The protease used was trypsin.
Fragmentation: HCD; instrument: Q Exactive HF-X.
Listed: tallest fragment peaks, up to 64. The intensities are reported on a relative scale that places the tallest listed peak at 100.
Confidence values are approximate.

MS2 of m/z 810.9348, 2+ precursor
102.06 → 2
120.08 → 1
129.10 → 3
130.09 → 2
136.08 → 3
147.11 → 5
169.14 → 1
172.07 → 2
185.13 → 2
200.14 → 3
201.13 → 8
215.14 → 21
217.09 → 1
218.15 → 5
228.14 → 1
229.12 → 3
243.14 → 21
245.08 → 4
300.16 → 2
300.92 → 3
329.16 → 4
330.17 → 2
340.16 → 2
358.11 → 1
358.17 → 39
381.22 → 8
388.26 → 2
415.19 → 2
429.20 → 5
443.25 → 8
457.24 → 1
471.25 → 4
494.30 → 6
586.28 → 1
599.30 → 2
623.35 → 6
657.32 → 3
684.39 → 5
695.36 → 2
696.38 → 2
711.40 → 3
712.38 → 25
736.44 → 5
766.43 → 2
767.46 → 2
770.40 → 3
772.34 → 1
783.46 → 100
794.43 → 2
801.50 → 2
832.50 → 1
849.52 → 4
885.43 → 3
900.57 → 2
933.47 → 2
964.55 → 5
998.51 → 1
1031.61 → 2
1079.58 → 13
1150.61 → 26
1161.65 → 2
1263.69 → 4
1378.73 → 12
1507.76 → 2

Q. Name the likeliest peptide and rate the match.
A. IEDIADDLLELYAK, 99%

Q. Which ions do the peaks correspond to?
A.
m/z 358.17: b3
m/z 1150.61: y10
m/z 215.14: a2
m/z 243.14: b2
m/z 1079.58: y9
m/z 1378.73: y12
m/z 201.13: y2-NH3
m/z 381.22: y3
m/z 443.25: a4
m/z 494.30: y4
m/z 623.35: y5
m/z 429.20: int EDIA
m/z 964.55: y8
m/z 218.15: y2
m/z 147.11: y1
m/z 736.44: y6
m/z 1263.69: y11
m/z 245.08: int ED
m/z 849.52: y7
m/z 471.25: b4
m/z 229.12: int DI
m/z 885.43: b8
m/z 136.08: imm(Y)
m/z 129.10: y1-H2O
m/z 200.14: y2-H2O
m/z 657.32: b6
m/z 300.16: int DIA
m/z 330.17: a3
m/z 340.16: b3-H2O
m/z 102.06: imm(E)
m/z 415.19: int DIAD
m/z 185.13: int IA
m/z 1507.76: y13
m/z 130.09: y1-NH3
m/z 217.09: int ED-CO
m/z 772.34: b7
m/z 998.51: b9
m/z 457.24: int DDLL

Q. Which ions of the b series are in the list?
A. b2, b3, b4, b6, b7, b8 and b9.